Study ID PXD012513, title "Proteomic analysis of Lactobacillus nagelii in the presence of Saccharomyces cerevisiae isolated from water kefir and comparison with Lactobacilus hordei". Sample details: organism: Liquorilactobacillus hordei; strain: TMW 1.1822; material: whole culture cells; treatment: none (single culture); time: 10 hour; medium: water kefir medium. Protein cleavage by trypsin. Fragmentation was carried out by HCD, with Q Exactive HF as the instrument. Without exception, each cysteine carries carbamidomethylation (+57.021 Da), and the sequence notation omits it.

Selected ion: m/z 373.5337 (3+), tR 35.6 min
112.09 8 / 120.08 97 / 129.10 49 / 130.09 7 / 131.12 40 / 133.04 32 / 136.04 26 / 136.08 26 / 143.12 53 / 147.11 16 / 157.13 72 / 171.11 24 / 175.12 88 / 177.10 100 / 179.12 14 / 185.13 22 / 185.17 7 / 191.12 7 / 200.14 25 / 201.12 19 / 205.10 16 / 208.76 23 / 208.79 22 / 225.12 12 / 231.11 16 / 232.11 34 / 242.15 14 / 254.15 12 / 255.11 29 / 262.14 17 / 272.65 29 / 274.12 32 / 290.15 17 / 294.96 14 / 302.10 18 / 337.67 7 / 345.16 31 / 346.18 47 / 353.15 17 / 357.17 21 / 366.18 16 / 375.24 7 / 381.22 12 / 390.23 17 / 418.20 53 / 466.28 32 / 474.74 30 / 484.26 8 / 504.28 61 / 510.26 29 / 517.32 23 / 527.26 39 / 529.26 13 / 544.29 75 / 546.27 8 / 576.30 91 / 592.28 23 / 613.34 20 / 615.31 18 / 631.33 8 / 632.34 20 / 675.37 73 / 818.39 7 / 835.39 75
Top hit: VALCVGEKDK [firm]
Molecular formula: C47H83N13O16S
Theoretical neutral mass: 1117.5801 Da
Precursor error: -0.8 ppm
Bond coverage: 8 of 9
Source protein: Cyclic-di-AMP phosphodiesterase (BSQ49_00060, A0A3Q8CJC5)
Position in protein: 572-581
Protein's organism: Liquorilactobacillus hordei
Observed mass: 1117.579 Da
Order not fixed by the main ion series: G6-E7
Assignments:
m/z 129.10: y1-H2O
m/z 130.09: y1-NH3
m/z 133.04: Imm-C(cam)
m/z 143.12: a2
m/z 147.11: y1
m/z 171.11: b2
m/z 262.14: y2
m/z 345.16: internal ALC
m/z 390.23: y3
m/z 418.20: y7²⁺
m/z 474.74: y8²⁺
m/z 510.26: y9²⁺
m/z 576.30: y5
m/z 675.37: y6
m/z 835.39: y7